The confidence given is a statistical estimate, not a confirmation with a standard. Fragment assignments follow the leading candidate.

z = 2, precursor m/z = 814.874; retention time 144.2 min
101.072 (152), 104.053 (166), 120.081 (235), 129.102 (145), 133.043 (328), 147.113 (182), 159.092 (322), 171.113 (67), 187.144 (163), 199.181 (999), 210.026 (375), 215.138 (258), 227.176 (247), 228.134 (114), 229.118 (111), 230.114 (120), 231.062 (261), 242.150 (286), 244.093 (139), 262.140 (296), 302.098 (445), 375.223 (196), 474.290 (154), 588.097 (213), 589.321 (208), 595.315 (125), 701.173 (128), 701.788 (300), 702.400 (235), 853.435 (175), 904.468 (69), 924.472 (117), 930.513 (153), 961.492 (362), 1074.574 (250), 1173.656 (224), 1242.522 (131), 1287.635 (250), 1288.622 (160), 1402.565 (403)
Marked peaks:
m/z 199.181: a2
m/z 1402.565: y10
m/z 133.043: Imm-C(cam)
m/z 701.788: y10^2+
m/z 227.176: b2
m/z 147.113: y1
m/z 104.053: Imm-M
m/z 101.072: Imm-Q
m/z 129.102: y1-H2O
m/z 1242.522: y9
What it could be:
1. LLC(+57.02)M(+15.99)QRQDEYEK, probability 0.90
Modifications: carbamidomethylation on C3 and oxidation on M4; Bonds covered: 3 of 11; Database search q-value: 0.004; Species: Homo sapiens; Observed mass: 1627.733 Da; Residues the ladder does not order: M4-E11

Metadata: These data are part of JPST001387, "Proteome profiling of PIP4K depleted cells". Sample from Homo sapiens. Recorded for this sample: strain: U2OS; material: cells. Enzymatic digestion was performed using trypsin. Instrument: Q Exactive.